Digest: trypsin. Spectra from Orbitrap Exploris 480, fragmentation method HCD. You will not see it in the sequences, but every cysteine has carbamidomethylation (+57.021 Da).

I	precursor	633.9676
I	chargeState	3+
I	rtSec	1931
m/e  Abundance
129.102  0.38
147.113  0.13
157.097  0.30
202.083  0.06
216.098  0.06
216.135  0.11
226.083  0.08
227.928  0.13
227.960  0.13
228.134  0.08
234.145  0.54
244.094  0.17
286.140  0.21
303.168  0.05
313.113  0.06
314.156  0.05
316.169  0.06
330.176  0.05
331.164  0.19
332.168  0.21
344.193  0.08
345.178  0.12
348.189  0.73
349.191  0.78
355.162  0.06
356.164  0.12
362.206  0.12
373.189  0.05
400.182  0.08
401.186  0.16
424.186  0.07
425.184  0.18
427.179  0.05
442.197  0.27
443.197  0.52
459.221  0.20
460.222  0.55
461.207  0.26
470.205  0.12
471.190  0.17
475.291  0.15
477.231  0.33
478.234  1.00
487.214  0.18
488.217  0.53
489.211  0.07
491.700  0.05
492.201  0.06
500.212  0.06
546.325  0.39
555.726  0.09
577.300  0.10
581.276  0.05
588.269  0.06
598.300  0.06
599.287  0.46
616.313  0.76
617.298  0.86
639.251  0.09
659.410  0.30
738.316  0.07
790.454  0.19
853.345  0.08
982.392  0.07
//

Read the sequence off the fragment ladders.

The precursor's neutral mass is 1898.881 Da, given m/z 633.9676 and charge 3+.

y ions in order from the C-terminus, measured from water plus a proton (19.018):
y1 147.113: +128.095 = K
y2 234.145: +87.032 = S
y3 362.206: +128.061 = Q
y4 475.291: +113.085 = L/I
y5 546.325: +71.034 = A
y6 659.410: +113.085 = L/I
y7 790.454: +131.044 = M
MH+ - last y ion: 1109.43 = a stretch that the mass alone does not identify

The b series is read from the N-terminus and starts from a proton (1.007):
b? 639.251: +638.244 = a stretch that the mass alone does not identify
b? 738.316: +99.065 = V
b? 853.345: +115.029 = D
b? 982.392: +129.047 = E

Across the two ladders, b 982.392 to the complement of y 790.454: 128.05 = Q

Putting the steps together: {638.244}VDEQMLALQSK. This is not a full sequence. L stands for leucine or isoleucine, which have the same mass.

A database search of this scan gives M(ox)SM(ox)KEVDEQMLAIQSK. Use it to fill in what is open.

The gap of 638.244 is M(ox)SM(ox)KE, calculated 638.240.
Whole peptide: calculated 1898.879 Da, measured 1898.881.

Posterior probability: 99%
Peak identities: 129.10 (y1-H2O+), 147.11 (y1+), 216.14 (y2-H2O+), 234.15 (y2+), 344.19 (y3-H2O+), 345.18 (y3-NH3+), 362.21 (y3+), 427.18 (b7++), 475.29 (y4+), 491.70 (b8++), 492.20 (b4-H2O+), 546.33 (y5+), 555.73 (b9++), 639.25 (b5+), 659.41 (y6+), 738.32 (b6+), 790.45 (y7+), 853.35 (b7+), 982.39 (b8+)